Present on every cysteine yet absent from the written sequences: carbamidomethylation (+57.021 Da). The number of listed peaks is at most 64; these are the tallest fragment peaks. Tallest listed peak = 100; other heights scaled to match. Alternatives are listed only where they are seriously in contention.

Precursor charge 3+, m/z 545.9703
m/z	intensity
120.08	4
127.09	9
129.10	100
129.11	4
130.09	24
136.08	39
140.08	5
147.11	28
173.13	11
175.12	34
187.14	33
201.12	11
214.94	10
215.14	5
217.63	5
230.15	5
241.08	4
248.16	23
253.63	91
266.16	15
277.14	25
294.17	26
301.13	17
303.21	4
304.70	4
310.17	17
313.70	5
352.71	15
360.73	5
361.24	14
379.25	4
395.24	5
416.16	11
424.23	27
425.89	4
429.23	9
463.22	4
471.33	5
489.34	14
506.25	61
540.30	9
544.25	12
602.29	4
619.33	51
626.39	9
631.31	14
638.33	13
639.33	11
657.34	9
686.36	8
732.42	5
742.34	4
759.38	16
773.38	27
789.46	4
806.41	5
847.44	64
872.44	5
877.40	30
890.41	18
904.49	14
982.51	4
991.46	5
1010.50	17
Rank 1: HRPDLIDYHKLTK (99%)
Mods: none | Theoretical neutral mass: 1634.8893 Da | Mass error: -0.1 ppm | Order taken from the database: H1-R2, P3-D4
What each peak is:
ion	m/z
y1-18	129.10
immonium R	129.11
y1-17	130.09
immonium Y	136.08
y1	147.11
internal-LT-28	187.14
internal-LT	215.14
y2-18	230.15
y2	248.16
b4^2	253.63
internal-HK	266.16
b2-17	277.14
b2	294.17
internal-YH	301.13
y5-18^2	304.70
b5^2	310.17
y5^2	313.70
y3	361.24
y6^2	395.24
internal-DYH	416.16
b7^2	424.23
internal-YHK	429.23
y4-18	471.33
y4	489.34
b4	506.25
internal-DYHK	544.25
b5	619.33
y5	626.39
b10^2	638.33
b11-17^2	686.36
b6	732.42
y6	789.46
b7	847.44
y7	904.49
a8	982.51
b8	1010.50

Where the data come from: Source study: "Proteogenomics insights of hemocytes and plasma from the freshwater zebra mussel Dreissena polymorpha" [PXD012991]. In terms of species, the sample is from Dreissena polymorpha. For digestion, trypsin was used. The instrument was Q Exactive.